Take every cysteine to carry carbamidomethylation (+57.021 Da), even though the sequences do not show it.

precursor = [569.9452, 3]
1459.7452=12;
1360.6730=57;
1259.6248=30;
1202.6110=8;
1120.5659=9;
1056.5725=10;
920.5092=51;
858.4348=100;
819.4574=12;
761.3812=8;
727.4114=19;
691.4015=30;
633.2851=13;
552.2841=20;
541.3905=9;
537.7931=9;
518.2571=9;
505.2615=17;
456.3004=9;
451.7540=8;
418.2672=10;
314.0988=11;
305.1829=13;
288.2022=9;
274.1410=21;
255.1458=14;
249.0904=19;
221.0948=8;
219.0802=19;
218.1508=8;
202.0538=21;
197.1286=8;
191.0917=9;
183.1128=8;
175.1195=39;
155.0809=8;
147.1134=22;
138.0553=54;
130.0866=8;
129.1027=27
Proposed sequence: M[Oxidation]TVTGGSSLPKDEVDR, probability 0.99
Mods: oxidation on M1
Calculated mass: 1706.8145 Da
Precursor mass error: -0.4 ppm
Bonds covered: 9 of 15
From protein: Chaperone protein DnaK (dnaK1, A0ABY3Z805)
Residues: 470-485
Protein's organism: Streptomyces rimosus
Stretches of unproven order: M1-T2, G6-L9, E13-D15
Identified fragments: 175.1195 = y1, 221.0948 = a2, 249.0904 = b2, 518.2571 = y4, 633.2851 = y5, 761.3812 = y6, 858.4348 = y7, 1202.6110 = y11, 1259.6248 = y12, 1360.6730 = y13, 1459.7452 = y14

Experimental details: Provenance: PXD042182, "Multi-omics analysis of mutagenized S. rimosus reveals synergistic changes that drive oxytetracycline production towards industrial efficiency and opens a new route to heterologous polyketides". Sample from Streptomyces rimosus subsp. rimosus. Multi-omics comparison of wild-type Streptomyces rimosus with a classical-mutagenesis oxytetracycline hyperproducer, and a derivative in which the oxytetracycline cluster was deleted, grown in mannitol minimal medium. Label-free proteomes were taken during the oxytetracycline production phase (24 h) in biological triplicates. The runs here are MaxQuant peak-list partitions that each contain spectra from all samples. Recorded for this sample: material: cells. Proteins were subjected to digestion with trypsin. Measured on Q Exactive HF. The software merged each recognised isotope cluster into one peak at charge 1.